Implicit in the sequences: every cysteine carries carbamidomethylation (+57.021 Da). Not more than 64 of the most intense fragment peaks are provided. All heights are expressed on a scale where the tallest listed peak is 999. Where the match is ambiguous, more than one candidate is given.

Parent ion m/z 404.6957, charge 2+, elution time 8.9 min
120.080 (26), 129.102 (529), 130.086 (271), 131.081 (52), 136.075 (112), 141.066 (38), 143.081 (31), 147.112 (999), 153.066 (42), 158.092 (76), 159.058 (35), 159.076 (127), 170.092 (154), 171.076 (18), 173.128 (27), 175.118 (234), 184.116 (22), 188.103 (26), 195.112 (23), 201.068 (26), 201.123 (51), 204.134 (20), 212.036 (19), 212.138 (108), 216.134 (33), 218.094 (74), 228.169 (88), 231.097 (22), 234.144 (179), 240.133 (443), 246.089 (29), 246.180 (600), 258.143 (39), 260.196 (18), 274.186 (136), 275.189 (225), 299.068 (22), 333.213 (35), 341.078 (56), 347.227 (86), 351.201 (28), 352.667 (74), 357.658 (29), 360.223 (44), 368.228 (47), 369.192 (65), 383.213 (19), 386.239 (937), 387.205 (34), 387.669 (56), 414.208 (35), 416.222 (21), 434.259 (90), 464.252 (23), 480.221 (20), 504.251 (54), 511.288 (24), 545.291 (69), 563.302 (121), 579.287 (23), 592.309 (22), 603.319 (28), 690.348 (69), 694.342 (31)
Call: NMETVSK, firm
Formula: C32H57N9O13S
Calculated mass: 807.3797 Da
Mass error: -3.5 ppm
Intensity explained: 35%
Bond coverage: 6 of 6
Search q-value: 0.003
From protein: Myosin-4 (Myh4, Q5SX39)
Organism: Mus musculus
Precursor neutral mass: 807.377 Da
Peak annotations:
| m/z | ion |
|---|---|
| 129.102 | y1-H2O |
| 130.086 | y1-NH3 |
| 147.112 | y1 |
| 216.134 | y2-H2O |
| 218.094 | a2 |
| 234.144 | y2 |
| 246.089 | b2 |
| 333.213 | y3 |
| 434.259 | y4 |
| 545.291 | y5-H2O |
| 563.302 | y5 |
| 694.342 | y6 |

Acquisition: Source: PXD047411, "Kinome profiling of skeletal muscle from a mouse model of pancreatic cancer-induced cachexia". The biological source of the sample is Mus musculus. Cleaved with trypsin. The measurements used Q Exactive HF as the mass spectrometer and HCD for fragmentation.